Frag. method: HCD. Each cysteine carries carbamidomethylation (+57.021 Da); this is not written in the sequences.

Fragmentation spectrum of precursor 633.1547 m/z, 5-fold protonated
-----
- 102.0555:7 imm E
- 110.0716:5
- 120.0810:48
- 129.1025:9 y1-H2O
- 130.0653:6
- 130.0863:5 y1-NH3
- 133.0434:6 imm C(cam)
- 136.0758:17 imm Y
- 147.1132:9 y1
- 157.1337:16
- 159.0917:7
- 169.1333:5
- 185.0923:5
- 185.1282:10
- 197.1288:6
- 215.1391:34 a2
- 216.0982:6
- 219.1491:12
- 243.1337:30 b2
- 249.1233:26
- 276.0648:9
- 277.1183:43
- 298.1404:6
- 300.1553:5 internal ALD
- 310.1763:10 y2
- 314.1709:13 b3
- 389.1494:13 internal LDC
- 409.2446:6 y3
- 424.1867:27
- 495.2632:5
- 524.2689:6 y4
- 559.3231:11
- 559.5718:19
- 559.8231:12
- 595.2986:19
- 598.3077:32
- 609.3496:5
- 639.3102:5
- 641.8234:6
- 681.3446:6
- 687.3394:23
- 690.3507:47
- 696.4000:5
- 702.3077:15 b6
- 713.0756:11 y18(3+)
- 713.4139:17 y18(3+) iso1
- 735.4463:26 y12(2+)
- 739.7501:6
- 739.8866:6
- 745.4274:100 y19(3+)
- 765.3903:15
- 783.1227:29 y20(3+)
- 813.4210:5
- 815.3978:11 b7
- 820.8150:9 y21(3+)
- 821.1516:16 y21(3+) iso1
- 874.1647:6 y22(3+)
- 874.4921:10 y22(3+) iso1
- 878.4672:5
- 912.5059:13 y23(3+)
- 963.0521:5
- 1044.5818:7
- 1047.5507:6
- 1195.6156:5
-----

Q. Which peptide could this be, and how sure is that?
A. LEALDCILPPTRPTDKPLRLPLQDVYK, confident

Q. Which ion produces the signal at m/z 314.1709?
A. For m/z 314.1709, the assignment is b3: the first 3 residues (LEA), charge 1+.

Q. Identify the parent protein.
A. Elongation factor 1-alpha 1 (EEF1A1, P68104), residues 229 to 255; number of other genes with the same peptide: 1.